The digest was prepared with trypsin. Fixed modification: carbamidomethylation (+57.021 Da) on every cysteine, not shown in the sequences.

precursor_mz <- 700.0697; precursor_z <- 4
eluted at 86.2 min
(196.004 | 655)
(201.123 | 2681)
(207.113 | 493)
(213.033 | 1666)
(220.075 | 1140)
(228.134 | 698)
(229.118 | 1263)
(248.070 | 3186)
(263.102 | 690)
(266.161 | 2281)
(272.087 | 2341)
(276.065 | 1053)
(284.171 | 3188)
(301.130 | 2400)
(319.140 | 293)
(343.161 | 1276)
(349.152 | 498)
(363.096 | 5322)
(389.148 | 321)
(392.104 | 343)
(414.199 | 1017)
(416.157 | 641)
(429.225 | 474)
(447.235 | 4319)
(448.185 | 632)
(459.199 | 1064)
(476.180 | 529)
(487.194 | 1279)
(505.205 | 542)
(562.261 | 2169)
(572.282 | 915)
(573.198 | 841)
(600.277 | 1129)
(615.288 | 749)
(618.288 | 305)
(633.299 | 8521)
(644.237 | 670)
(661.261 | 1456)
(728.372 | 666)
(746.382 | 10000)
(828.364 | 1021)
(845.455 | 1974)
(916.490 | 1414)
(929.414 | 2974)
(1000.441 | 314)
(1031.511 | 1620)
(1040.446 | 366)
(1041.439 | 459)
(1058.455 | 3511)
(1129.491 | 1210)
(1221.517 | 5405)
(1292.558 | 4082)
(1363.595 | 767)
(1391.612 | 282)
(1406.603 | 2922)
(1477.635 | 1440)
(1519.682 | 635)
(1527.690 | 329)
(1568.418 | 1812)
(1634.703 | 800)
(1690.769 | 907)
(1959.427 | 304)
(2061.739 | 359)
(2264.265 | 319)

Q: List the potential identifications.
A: SCDLNAYETFRDFFDAVIADYHK
Assignment confidence: confident

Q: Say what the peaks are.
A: 746.382 y6 | 633.299 y5 | 363.096 b3 | 447.235 y3 | 284.171 y2 | 248.070 b2 | 201.123 int. DL-28 | 301.130 int. YH | 266.161 y2-18 | 562.261 y4 | 845.455 y7 | 1031.511 y9 | 661.261 b6 | 916.490 y8 | 487.194 int. ADYH | 343.161 int. DLN | 229.118 int. DL | 220.075 a2 | 276.065 int. CD | 414.199 int. DLNA | 573.198 b5-17 | 615.288 y5-18 | 228.134 int. LN | 263.102 int. DF | 644.237 b6-17 | 728.372 y6-18 | 416.157 int. DYH | 448.185 a4 | 476.180 b4 | 349.152 int. NAY | 429.225 y3-18 | 389.148 int. CDL

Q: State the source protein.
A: Taurocyamine kinase (Smp_194770, P16641), residues 94 to 116 (other genes whose proteins hold it: 1).

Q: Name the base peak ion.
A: m/z 746.382 = y6; the last 6 residues (IADYHK), charge 1+.

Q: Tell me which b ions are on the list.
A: b2, b3, b4 and b6.

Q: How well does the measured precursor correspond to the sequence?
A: That is an error of +0.3 ppm, since the calculated m/z is 700.0695.